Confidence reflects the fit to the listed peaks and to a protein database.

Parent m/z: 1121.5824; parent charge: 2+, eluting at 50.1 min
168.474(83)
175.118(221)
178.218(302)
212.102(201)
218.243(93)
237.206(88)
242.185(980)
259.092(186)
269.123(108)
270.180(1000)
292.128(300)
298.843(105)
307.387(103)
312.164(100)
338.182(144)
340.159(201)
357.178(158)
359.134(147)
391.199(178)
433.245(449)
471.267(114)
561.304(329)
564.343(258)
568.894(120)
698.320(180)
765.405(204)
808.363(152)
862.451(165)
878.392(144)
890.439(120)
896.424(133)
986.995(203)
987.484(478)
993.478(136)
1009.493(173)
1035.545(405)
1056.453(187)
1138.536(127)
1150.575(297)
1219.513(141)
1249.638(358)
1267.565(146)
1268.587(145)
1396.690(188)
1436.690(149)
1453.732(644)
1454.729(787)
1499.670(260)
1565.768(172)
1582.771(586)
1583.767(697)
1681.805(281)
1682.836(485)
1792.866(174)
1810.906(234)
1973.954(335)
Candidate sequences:
1. [Carbamidomethyl]-VLYQVEGFVDKNNDLLYR, 0.60
2. anything else, 0.40
Annotation:
- b2, 270.180
- a2, 242.185
- y12 isotope, 1454.729
- y13 isotope, 1583.767
- y12, 1453.732
- y13, 1582.771
- b3, 433.245
- y8, 1035.545
- y10, 1249.638
- b4, 561.304
- internal-YQ, 292.128
- y9, 1150.575
- y4, 564.343
- y1, 175.118
- y16++, 986.995
- y11, 1396.690
- y15-NH3, 1792.866
- y13-NH3, 1565.768
- internal-QVE, 357.178
- y12-NH3, 1436.690
- y2, 338.182
- y7-NH3, 890.439

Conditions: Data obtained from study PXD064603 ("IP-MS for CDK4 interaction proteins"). The biological source of the sample is Homo sapiens. Conditions of this sample: strain: HEK-293T; material: cells; genotype: Flag-CDK4 overexpression; treatment: anti-Flag immunoprecipitation; time: 48 h after transfection; extract: Flag M2-agarose pull-down, SDS-PAGE. The proteins were cleaved with trypsin. Which instrument and fragmentation? Orbitrap Fusion Lumos and HCD.